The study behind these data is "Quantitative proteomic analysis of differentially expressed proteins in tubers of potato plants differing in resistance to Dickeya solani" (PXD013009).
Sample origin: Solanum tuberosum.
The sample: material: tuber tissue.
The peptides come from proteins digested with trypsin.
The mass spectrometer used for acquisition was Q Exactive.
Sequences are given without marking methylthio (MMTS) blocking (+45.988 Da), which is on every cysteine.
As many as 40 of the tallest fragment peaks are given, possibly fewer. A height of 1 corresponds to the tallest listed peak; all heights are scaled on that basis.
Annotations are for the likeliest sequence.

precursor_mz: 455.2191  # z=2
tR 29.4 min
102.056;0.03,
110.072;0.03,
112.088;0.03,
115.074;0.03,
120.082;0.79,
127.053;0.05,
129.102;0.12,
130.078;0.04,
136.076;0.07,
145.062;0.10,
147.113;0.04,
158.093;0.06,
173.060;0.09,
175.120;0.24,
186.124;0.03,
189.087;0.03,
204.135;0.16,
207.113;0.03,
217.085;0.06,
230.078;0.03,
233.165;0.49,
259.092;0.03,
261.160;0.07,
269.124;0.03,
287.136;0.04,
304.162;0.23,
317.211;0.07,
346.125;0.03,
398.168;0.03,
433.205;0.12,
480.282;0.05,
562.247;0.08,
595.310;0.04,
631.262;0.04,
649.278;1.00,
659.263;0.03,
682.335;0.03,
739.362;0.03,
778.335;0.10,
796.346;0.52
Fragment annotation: 102.056 (Imm-E), 112.088 (Imm-R-NH3), 120.082 (Imm-F), 158.093 (y1-NH3), 175.120 (y1), 233.165 (a2), 259.092 (internal EE), 261.160 (b2), 287.136 (y2-NH3), 304.162 (y2), 346.125 (internal SEE), 433.205 (y3), 562.247 (y4), 649.278 (y5), 778.335 (y6-H2O), 796.346 (y6)
Candidate peptides:
1. IFSEEER (99%)
Mods: none
Theoretical neutral mass: 908.4240 Da
Explained intensity: 75%
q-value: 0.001
Precursor neutral mass: 908.424 Da
Order taken from the database: none